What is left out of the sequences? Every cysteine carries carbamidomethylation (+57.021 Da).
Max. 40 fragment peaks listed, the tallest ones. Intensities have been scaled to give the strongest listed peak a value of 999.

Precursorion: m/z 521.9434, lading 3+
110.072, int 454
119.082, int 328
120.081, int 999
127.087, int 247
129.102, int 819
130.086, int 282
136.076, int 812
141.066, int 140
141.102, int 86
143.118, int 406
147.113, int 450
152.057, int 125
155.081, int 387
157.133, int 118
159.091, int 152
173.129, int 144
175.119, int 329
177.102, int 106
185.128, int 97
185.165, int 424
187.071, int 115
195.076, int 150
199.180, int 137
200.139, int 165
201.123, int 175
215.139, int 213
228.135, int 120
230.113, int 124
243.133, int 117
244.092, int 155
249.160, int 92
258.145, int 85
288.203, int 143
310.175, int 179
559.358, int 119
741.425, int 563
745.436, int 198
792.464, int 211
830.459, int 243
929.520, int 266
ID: TQELYHLQLQYK
Estimated confidence: 90%
Precursor error: -0.6 ppm
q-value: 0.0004
Precursor neutral mass: 1562.808 Da
Fragment ions: 110.072 immonium H; 129.102 y1-H2O; 130.086 y1-NH3; 136.076 immonium Y; 147.113 y1; 230.113 b2; 310.175 y2; 792.464 y6; 929.520 y7

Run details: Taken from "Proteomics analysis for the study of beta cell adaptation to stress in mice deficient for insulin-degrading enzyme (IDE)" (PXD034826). The material is from Mus musculus. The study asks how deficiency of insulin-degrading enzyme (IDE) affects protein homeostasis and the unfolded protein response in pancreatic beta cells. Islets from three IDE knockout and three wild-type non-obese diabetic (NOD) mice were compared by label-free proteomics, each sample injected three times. Recorded for this sample: strain: NOD; material: pancreatic islets. Enzymatic digestion was performed using trypsin. For these measurements the instrument was timsTOF. These are deconvoluted peaks, so an ion of higher charge, the precursor included, can appear at its 1+ m/z.